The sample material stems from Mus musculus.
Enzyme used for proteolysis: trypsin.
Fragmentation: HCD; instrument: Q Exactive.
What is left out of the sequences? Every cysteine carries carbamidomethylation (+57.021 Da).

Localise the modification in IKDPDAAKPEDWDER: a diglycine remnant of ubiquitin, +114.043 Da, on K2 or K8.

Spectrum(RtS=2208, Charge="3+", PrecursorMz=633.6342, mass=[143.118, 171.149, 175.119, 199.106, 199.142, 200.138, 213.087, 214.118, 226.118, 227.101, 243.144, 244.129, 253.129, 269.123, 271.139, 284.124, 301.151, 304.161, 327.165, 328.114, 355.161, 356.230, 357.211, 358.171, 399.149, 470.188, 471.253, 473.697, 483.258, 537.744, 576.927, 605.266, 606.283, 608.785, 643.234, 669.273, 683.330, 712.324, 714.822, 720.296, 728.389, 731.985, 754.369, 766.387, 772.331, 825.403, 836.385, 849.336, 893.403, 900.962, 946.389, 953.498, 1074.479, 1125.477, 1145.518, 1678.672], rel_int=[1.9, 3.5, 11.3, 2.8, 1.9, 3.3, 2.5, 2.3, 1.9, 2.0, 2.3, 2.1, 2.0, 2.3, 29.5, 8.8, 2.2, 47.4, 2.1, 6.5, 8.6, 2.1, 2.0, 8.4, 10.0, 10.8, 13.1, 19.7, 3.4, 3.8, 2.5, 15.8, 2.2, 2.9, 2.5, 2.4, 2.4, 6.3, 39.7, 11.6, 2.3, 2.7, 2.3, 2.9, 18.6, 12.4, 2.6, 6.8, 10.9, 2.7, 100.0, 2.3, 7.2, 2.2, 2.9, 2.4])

The modification sits at K2, so the peptide is IK(+114.04)DPDAAKPEDWDER. Ion evidence (b3 at 471.253, y12(2+) at 714.822 and y13(2+) at 772.331) fits K2, not K8.

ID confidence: near certain, 99%
Peak identities: 175.119 -> y1; 304.161 -> y2; 605.266 -> y4; 720.296 -> y5; 849.336 -> y6; 946.389 -> y7; 473.697 -> y7(2+); 1074.479 -> y8; 537.744 -> y8(2+); 1145.518 -> y9; 608.785 -> y10(2+); 714.822 -> y12(2+); 772.331 -> y13(2+); 893.403 -> y14(2+); 356.230 -> b2; 471.253 -> b3; 683.330 -> b5; 754.369 -> b6; 825.403 -> b7; 953.498 -> b8; 199.106 -> internal PE-28; 200.138 -> internal AK; 213.087 -> internal DP; 227.101 -> internal PE; 284.124 -> internal PDA; 328.114 -> internal DPD; 355.161 -> internal PDAA; 358.171 -> internal K(+114.04)D; 399.149 -> internal DPDA; 483.258 -> internal PDAAK; 643.234 -> internal PEDWD